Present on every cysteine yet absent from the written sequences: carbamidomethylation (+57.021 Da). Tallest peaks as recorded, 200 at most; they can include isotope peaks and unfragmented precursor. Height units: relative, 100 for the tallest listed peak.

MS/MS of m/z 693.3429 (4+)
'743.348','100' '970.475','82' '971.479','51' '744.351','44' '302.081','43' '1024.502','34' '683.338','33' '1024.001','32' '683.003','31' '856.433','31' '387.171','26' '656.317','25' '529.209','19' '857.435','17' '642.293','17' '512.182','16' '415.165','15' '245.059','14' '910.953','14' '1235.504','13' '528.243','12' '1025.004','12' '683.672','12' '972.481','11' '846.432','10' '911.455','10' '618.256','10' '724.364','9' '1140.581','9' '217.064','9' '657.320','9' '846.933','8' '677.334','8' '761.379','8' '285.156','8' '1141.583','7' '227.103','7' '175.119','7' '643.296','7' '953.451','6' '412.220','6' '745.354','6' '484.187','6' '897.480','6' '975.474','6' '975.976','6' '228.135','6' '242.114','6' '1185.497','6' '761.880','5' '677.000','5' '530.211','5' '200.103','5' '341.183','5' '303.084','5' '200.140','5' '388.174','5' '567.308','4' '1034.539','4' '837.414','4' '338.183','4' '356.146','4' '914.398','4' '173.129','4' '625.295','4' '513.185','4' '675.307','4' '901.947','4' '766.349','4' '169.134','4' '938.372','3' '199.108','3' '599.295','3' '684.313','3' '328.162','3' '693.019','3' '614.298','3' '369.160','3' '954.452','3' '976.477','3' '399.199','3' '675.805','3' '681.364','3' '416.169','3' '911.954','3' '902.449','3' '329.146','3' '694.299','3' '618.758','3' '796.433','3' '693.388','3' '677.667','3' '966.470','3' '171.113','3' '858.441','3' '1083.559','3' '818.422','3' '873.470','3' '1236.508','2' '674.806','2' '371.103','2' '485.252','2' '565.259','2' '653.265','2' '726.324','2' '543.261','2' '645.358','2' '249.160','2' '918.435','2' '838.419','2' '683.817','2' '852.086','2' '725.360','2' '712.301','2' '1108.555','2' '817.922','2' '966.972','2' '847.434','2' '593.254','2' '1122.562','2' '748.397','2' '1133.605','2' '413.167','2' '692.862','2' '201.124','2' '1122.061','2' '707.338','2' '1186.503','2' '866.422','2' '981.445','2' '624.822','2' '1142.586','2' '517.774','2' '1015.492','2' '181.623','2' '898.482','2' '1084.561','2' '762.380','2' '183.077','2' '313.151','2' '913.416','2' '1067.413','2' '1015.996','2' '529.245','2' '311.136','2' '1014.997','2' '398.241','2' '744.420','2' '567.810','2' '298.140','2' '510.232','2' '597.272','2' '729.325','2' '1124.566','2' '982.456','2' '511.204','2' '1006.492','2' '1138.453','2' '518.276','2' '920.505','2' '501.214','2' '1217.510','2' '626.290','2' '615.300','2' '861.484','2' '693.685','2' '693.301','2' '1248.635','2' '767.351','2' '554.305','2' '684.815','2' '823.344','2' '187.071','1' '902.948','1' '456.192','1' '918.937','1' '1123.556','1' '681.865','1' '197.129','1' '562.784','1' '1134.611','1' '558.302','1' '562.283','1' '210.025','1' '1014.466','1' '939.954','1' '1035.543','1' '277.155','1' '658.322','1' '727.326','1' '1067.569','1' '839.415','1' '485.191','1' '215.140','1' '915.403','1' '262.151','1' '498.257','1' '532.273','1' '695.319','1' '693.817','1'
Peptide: AQQAEPVPEEGLCLDVHTLEELHR
Conf.: 99%
Calculated mass: 2769.3392 Da
Bonds covered: 19 of 23
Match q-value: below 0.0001
Explained peaks:
- y1, 175.12
- b2-NH3, 183.08
- b2, 200.10
- int AEP, 298.14
- b3-NH3, 311.14
- b3, 328.16
- int QAE, 329.15
- int VHT, 338.18
- int PEE, 356.15
- b4, 399.20
- int PEEG, 413.17
- b5-H2O, 510.23
- y8++, 517.77
- y8++ M+1, 518.28
- b5, 528.24
- b5 M+1, 529.25
- y4, 554.31
- y9-H2O++, 558.30
- y9++, 567.31
- y9++ M+1, 567.81
- y10++, 624.82
- b6, 625.30
- y11++, 681.36
- y11++ M+1, 681.87
- y17+++, 683.00
- y17+++ M+1, 683.34
- y17+++ M+2, 683.67
- b7-NH3, 707.34
- b7, 724.36
- b7 M+1, 725.36
- y12++, 761.38
- y12++ M+1, 761.88
- y12++ M+2, 762.38
- y6, 796.43
- y13++, 817.92
- y13++ M+1, 818.42
- y14++, 846.43
- y14++ M+1, 846.93
- y14++ M+2, 847.43
- y7, 897.48
- y7 M+1, 898.48
- y15-H2O++, 901.95
- y15-H2O++ M+1, 902.45
- y15-H2O++ M+2, 902.95
- y15++, 910.95
- y15++ M+1, 911.46
- y15++ M+2, 911.95
- y16-H2O++, 966.47
- y16-H2O++ M+1, 966.97
- y16++, 975.47
- y16++ M+1, 975.98
- y16++ M+2, 976.48
- y17-H2O++, 1015.00
- y17-H2O++ M+1, 1015.49
- y17-H2O++ M+2, 1016.00
- y17++, 1024.00
- y17++ M+1, 1024.50
- y17++ M+2, 1025.00
- y8, 1034.54
- y8 M+1, 1035.54
- y19++, 1122.06
- y19++ M+1, 1122.56
- y9, 1133.61
- y9 M+1, 1134.61
- y10, 1248.64

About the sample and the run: The sample derives from Cricetulus griseus. Sample details: strain: CHO-K1GS (non-antibody producing); material: cell pellet; medium: CD FortiCHO with 4 mM L-glutamine; treatment: cycloheximide before harvest; dose: 100 µg/ml for 5 min; time: 96 h (exponential phase). Digestion of the proteins employed trypsin. Instrument: Orbitrap Eclipse; fragmentation: HCD.